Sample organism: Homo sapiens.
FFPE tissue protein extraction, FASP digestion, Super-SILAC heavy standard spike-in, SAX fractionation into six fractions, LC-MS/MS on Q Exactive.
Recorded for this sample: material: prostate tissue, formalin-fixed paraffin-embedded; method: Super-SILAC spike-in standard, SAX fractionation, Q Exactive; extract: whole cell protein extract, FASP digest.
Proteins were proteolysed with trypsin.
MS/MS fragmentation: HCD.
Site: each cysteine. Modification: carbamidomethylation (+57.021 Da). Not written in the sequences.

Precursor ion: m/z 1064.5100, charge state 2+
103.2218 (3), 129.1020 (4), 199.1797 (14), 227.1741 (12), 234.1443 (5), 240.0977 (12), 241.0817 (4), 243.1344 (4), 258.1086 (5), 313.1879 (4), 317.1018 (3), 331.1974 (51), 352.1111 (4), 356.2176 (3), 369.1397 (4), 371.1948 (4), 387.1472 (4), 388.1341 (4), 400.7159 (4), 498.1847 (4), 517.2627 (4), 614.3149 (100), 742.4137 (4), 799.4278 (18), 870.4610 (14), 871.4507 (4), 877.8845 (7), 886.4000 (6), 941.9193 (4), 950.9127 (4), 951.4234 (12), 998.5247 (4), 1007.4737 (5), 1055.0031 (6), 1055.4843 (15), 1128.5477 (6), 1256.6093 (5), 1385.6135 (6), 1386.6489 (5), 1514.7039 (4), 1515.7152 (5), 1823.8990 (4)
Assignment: ILEQEEEEEQAGKPGEPSK selected as M+1 [90%]
Modified residues: none; Calculated monoisotopic mass: 2126.0015 Da; Intensity explained: 86%; Backbone bonds with an ion: 13 of 18
Peak assignments: 234.1443 (y2+) | 331.1974 (y3+) | 517.2627 (y5+) | 614.3149 (y6+) | 742.4137 (y7+) | 799.4278 (y8+) | 870.4610 (y9+) | 998.5247 (y10+) | 1256.6093 (y12+) | 1514.7039 (y14+) | 886.4000 (y16++) | 950.9127 (y17++) | 1007.4737 (y18++) | 227.1741 (b2+) | 356.2176 (b3+) | 1385.6135 (b12+) | 129.1020 (y1-H2O+) | 313.1879 (y3-H2O+) | 877.8845 (y16-NH3++) | 941.9193 (y17-H2O++) | 199.1797 (a2+) | 1055.0031 (precursor-H2O++) | 1055.4843 (precursor-NH3++) | 240.0977 (internal-EQ-H2O) | 243.1344 (internal-LE) | 258.1086 (internal-EQ) | 369.1397 (internal-EQE-H2O) | 371.1948 (internal-LEQ) | 387.1472 (internal-EQE) | 388.1341 (internal-EEE) | 1515.7152 (y14+ 13C)